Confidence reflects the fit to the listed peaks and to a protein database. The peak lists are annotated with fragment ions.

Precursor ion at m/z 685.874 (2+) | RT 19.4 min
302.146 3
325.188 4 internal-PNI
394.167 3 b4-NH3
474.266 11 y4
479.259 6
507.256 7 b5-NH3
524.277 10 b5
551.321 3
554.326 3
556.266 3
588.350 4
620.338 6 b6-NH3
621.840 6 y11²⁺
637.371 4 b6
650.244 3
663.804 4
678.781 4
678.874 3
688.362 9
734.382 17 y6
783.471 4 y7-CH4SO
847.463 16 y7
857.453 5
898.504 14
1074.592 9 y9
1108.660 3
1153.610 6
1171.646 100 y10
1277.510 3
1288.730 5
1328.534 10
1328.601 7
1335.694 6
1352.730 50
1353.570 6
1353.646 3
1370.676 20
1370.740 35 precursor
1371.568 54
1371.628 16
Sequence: QAPNIIM[Oxidation]IGEIR
Probability: 99%
Elemental formula: C59H103N17O18S
Monoisotopic mass: 1369.7388 Da
Bond coverage: 6 of 11
Source protein: Type II secretion system protein E (Amuc_1586, B2ULL9)
Location: 363-374
Taxon: Akkermansia muciniphila
Stretches of unproven order: N4-I5, M7-I8, G9-R12

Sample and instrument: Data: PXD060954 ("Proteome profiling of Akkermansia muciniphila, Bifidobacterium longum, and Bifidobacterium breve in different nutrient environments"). The sample originates from Akkermansia muciniphila ATCC BAA-835. enzyme=trypsin. What were the spectra measured on? timsTOF Pro.